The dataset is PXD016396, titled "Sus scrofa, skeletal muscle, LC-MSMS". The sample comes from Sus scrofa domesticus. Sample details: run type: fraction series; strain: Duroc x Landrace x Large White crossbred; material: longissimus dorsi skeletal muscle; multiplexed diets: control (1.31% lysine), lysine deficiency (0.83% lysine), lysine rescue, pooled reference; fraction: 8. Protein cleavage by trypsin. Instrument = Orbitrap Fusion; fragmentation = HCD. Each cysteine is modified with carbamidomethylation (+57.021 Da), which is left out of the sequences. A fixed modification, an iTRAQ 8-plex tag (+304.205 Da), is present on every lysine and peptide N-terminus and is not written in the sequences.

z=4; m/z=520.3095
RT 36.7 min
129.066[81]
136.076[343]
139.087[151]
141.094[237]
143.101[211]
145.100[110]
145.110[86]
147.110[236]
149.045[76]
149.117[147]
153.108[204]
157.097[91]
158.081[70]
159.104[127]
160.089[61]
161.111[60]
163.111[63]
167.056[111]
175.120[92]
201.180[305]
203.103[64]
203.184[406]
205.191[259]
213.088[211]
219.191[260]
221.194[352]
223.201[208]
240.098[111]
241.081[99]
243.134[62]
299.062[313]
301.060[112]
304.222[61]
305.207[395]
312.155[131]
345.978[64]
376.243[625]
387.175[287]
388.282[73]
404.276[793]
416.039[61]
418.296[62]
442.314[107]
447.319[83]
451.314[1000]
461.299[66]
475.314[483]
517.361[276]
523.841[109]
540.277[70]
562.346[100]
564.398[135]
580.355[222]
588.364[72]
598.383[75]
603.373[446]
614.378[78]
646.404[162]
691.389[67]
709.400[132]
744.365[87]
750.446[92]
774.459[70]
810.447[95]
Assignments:
451.314,y(1)
442.314,y(2)^2+
523.841,y(3)^2+
588.364,y(4)^2+
404.276,b(1)
517.361,b(2)
646.404,b(3)
774.459,b(4)
136.076,Imm-Y
305.207,whole tag
Rank 1: VLEQEEYKK (0.99)
Modified residues: only the fixed ones
Molecular formula: C73[13C]21H156N21[15N]3O27
Theoretical neutral mass: 2077.2187 Da
Precursor mass error: -4.7 ppm
Bonds covered: 8 of 8
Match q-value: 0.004
Peptide ends: one end was not made by the enzyme